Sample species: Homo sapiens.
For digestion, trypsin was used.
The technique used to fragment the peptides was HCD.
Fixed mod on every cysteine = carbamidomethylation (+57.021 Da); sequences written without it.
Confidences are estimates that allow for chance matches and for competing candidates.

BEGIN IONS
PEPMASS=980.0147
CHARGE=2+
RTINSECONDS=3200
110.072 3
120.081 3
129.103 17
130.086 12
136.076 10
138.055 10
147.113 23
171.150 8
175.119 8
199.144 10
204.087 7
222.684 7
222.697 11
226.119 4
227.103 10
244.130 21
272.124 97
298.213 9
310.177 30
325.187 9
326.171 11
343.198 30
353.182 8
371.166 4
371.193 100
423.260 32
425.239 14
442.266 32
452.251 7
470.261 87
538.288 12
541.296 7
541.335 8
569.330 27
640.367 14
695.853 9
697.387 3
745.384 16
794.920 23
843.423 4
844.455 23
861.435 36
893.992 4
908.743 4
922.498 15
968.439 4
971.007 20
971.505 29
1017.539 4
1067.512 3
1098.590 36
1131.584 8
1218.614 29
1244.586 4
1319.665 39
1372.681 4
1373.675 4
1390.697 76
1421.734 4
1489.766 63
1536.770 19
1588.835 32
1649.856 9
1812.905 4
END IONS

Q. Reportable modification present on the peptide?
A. Yes, report deamidation on N1.

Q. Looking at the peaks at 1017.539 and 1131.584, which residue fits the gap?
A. The distance between the peaks is 114.045, which fits the residue mass of asparagine (N), 114.043.

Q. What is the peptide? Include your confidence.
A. {"N(deam)GVVVVATSNRPPEDLYK": "very high, 99%"}

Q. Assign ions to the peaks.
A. y1-H2O at 129.10; y1-NH3 at 130.09; Imm-Y at 136.08; y1 at 147.11; internal-VV-CO at 171.15; internal-VV at 199.14; internal-PE at 227.10; a3 at 244.13; b3 at 272.12; internal-VVV at 298.21; y2 at 310.18; a4 at 343.20; b4-H2O at 353.18; b4 at 371.19; y3 at 423.26; a5 at 442.27; b5-H2O at 452.25; b5 at 470.26; y4 at 538.29; a6 at 541.34; b6 at 569.33; b7 at 640.37; y12^2+ at 695.85; y13^2+ at 745.38; y14^2+ at 794.92; y7-H2O at 843.42; y15^2+ at 844.46; y7 at 861.44; y16^2+ at 893.99; y17^2+ at 922.50; p-H2O^2+ at 971.01; p-NH3^2+ at 971.51; y8 at 1017.54; b11 at 1098.59; y9 at 1131.58; y10 at 1218.61; y11 at 1319.67; y12-H2O at 1372.68; y12-NH3 at 1373.68; y12 at 1390.70; b14 at 1421.73; y13 at 1489.77; b15 at 1536.77; y14 at 1588.84; b16 at 1649.86; b17 at 1812.91

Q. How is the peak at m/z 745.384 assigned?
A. The ion observed at m/z 745.384 is y13^2+. It represents the last 13 residues (VATSNRPPEDLYK), charge 2+.

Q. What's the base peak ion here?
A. The ion b4 gives the peak at m/z 371.193; it corresponds to the first 4 residues (NGVV), charge 1+.